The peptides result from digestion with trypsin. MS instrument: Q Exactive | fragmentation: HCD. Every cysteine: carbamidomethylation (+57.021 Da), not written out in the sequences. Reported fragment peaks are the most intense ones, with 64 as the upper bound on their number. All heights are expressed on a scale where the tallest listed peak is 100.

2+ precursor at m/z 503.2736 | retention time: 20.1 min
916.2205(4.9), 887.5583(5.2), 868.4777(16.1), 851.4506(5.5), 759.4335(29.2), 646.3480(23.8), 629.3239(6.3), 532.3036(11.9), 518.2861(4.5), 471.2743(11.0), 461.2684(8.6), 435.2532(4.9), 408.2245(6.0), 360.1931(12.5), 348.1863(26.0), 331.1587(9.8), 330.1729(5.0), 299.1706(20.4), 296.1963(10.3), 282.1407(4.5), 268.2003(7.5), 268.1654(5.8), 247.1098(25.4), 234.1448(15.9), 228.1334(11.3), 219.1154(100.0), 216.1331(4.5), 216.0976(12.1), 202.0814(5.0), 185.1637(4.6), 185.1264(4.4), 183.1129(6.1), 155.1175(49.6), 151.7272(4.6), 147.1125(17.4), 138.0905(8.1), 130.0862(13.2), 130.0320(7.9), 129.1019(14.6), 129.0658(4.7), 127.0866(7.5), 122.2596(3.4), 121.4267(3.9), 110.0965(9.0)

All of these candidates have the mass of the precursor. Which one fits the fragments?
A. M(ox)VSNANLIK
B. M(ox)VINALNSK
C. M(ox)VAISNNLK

B; M(ox)VINALNSK. b and y ion matches: 3 for A, 9 for B and 3 for C.

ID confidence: 99%
Ions assigned:
y(1) 147.11
y(2) 234.14
y(3) 348.19
y(4) 461.27
y(5) 532.30
y(6) 646.35
y(7) 759.43
b(2) 247.11
b(3) 360.19
y(1)-18 129.10
y(1)-17 130.09
y(2)-18 216.13
y(3)-18 330.17
y(3)-17 331.16
y(6)-17 629.32
b(2)-64 183.11
b(3)-64 296.20
a(2) 219.12
p-64(2+) 471.27
int. AL 185.13
int. NS 202.08
int. IN 228.13
int. INA 299.17